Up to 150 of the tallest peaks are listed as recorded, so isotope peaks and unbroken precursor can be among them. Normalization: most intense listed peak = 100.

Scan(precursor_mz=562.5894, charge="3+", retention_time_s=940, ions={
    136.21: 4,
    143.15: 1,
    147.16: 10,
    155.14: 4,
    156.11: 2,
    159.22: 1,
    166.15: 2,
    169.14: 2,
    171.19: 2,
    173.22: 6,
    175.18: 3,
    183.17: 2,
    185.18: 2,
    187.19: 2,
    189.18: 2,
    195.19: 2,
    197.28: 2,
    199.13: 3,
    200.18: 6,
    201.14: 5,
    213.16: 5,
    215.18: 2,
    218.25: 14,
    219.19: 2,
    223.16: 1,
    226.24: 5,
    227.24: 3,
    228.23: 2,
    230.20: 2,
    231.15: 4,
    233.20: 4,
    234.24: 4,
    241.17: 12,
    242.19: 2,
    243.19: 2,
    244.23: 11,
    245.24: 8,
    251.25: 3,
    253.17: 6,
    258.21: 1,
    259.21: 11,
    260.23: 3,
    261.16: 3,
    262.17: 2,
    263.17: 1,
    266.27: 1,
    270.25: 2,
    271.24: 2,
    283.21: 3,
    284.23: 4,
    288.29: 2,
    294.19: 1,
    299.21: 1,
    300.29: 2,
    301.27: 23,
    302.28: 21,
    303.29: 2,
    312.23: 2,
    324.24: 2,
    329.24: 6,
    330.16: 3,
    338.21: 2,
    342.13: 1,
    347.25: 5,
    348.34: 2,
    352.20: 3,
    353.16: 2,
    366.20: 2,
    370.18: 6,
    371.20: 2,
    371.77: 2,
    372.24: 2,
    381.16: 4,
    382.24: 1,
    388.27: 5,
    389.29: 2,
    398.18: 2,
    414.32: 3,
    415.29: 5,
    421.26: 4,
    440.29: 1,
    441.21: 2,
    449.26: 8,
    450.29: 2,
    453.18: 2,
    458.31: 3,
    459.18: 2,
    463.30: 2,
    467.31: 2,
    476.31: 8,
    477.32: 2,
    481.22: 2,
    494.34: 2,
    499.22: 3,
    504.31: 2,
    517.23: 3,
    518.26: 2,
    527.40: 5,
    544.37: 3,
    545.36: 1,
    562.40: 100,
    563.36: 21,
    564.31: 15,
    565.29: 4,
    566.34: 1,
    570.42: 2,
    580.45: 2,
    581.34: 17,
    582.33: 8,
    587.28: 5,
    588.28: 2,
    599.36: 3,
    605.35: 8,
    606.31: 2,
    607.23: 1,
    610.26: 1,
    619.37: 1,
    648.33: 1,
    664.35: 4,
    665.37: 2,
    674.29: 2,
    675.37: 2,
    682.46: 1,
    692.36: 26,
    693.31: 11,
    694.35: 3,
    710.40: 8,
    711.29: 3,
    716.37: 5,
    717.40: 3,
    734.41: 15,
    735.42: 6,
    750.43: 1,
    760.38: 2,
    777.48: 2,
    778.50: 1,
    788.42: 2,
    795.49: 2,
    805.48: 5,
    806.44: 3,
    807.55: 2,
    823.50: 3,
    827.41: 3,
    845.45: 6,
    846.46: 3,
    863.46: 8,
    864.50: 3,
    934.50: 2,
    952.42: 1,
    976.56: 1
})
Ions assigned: y1 at 147.16 | y2 at 218.25 | y3 at 347.25 | y4 at 476.31 | y5 at 605.35 | y6 at 734.41 | y7 at 863.46 | y8 at 976.56 | b4 at 467.31 | b4²⁺ at 234.24 | b6 at 710.40 | b7 at 823.50 | b8 at 952.42 | y2-H2O at 200.18 | y3-H2O at 329.24 | y4-H2O at 458.31 | y6-H2O at 716.37 | b2-H2O at 199.13 | b3-H2O at 312.23 | b4-H2O at 449.26 | b6-H2O at 692.36 | b7-H2O at 805.48 | b8-H2O at 934.50 | a2 at 189.18 | b4-H2O 13C at 450.29 | y4 13C at 477.32 | y5 13C at 606.31 | b6 13C at 711.29 | y7 13C at 864.50
Best match: ESLHDQLEEEEEAK
Confidence: firm
PTMs: none
Molecular formula: C69H108N18O31
Monoisotopic mass: 1684.7428 Da
Error: +2.1 ppm
Backbone bonds with an ion: 9 of 13
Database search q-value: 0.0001
Protein match: Myosin heavy chain, non-muscle isoform X1 (412092, A0A7M7GY82)
Neutral mass: 1684.746 Da
Order not shown by the fragments: E1-H4, D5-Q6

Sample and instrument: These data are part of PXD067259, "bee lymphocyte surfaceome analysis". The sample material stems from Apis mellifera. Recorded for this sample: material: hemocytes; extract: cell-surface tryptic shaving peptides. Proteins were subjected to digestion with trypsin. The instrument in this experiment was Orbitrap Exploris 240; ions were fragmented by HCD. Fragment masses are of low resolution, good to about 0.5 m/z.